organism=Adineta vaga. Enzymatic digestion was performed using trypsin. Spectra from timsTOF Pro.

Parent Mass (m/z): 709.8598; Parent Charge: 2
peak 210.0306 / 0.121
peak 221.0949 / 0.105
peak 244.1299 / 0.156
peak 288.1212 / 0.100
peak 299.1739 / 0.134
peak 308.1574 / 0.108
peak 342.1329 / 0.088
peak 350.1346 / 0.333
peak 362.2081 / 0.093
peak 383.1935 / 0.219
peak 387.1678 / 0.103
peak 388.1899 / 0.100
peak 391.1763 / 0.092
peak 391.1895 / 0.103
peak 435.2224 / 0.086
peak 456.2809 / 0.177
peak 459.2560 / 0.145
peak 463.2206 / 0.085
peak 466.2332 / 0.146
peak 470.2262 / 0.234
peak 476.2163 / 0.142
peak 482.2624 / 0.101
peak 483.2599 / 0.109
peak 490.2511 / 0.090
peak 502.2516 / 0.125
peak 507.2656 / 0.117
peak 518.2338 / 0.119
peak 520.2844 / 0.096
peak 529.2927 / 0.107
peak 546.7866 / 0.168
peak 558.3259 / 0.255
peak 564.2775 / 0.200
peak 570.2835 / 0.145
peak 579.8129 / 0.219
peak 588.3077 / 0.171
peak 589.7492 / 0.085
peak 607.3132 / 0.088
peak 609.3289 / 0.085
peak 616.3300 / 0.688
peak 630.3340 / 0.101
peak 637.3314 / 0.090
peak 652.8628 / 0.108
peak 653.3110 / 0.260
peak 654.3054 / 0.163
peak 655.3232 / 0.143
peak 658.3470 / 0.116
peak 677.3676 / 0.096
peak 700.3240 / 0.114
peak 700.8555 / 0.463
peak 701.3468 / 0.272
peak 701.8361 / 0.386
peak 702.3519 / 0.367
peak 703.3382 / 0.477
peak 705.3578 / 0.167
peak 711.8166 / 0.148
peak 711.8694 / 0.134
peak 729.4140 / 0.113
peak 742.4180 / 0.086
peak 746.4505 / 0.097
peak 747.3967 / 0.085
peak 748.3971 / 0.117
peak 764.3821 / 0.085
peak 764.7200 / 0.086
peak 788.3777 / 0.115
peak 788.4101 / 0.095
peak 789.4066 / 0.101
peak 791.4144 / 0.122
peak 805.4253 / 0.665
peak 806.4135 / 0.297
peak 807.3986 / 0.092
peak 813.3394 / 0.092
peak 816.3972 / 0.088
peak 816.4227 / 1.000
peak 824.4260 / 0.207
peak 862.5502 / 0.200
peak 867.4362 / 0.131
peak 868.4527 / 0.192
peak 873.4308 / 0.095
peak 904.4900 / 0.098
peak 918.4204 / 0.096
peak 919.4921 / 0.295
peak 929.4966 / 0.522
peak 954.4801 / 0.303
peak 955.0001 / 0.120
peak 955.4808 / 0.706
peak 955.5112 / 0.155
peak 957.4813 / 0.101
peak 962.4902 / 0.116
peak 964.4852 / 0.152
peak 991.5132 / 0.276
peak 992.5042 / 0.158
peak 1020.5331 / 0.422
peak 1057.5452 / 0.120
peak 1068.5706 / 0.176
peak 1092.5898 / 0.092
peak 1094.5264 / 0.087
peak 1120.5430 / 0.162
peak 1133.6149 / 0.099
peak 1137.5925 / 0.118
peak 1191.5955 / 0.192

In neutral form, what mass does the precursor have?
1417.705 Da, found by subtracting 1.00728 from the m/z and multiplying the difference by 2.

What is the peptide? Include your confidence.
- QVAEWGAIGTMQK [0.99]

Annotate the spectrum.
299.17: b3; 507.27: y4; 564.28: y5; 653.31: b6-H2O; 677.37: y6; 700.86: p-H2O++; 701.35: p-NH3++; 748.40: y7; 788.41: y8-NH3; 805.43: y8; 991.51: y9; 1120.54: y10; 1191.60: y11
Probably mixed in: YGEISTIYVDEK (2+), giving 221.09: b2; 350.13: b3; 463.22: b4; 490.25: y4; 764.38: b7; 954.48: y8